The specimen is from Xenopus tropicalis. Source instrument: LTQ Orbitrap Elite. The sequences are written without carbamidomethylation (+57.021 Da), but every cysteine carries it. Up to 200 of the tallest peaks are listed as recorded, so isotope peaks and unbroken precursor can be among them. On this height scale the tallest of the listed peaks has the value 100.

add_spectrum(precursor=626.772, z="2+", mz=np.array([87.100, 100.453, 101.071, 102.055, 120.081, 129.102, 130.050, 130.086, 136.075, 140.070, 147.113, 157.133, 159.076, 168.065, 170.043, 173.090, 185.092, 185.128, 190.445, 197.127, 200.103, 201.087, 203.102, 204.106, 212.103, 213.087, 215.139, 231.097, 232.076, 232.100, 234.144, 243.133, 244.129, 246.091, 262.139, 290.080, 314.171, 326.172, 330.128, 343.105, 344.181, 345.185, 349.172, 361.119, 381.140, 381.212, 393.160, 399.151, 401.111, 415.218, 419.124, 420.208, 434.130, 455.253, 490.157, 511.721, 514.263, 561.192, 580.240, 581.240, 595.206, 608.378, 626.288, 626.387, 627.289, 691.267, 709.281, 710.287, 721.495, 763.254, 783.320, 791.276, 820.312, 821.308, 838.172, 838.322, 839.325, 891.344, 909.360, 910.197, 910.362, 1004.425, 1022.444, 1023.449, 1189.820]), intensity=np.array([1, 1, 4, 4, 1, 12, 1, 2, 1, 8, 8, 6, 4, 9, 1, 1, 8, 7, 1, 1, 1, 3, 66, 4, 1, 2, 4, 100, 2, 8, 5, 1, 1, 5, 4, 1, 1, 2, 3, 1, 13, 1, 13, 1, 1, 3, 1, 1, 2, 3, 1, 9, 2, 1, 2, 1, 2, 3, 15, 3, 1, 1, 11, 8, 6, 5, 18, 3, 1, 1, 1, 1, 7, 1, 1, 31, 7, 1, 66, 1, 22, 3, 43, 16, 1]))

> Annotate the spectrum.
{"147.113": "y1", "262.139": "y2", "349.172": "y3", "420.208": "y4", "580.240": "y5", "709.281": "y6", "838.322": "y7", "909.360": "y8", "1022.444": "y9", "511.721": "y9++", "231.097": "b2", "344.181": "b3", "415.218": "b4", "129.102": "y1-H2O", "130.086": "y1-NH3", "244.129": "y2-H2O", "691.267": "y6-H2O", "820.312": "y7-H2O", "891.344": "y8-H2O", "1004.425": "y9-H2O", "213.087": "b2-H2O", "326.172": "b3-H2O", "203.102": "a2", "157.133": "int. IA-CO", "159.076": "int. AS", "173.090": "int. AE-CO", "185.128": "int. IA", "201.087": "int. AE", "215.139": "int. EI-CO", "232.076": "int. CA", "243.133": "int. EI", "290.080": "int. EC", "314.171": "int. EIA", "330.128": "int. AEE", "343.105": "int. ECA-H2O", "361.119": "int. ECA", "401.111": "int. EEC-H2O", "419.124": "int. EEC", "434.130": "int. CASD", "490.157": "int. AEEC", "102.055": "immonium E", "204.106": "a2 13C", "232.100": "b2 13C", "345.185": "b3 13C", "581.240": "y5 13C", "710.287": "y6 13C", "821.308": "y7-H2O 13C", "839.325": "y7 13C", "910.362": "y8 13C", "1023.449": "y9 13C"}

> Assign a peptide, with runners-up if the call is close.
TEIAEECASDK
Estimated confidence: 99%

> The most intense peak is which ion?
mz=231.097; ion=b2; description=the first 2 residues (TE), charge 1+

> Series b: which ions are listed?
b2, b3 and b4.

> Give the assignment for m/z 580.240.
At m/z 580.240 the ion is y5, which denotes the last 5 residues (CASDK), charge 1+.

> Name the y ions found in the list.
y1, y2, y3, y4, y5, y6, y7, y8 and y9.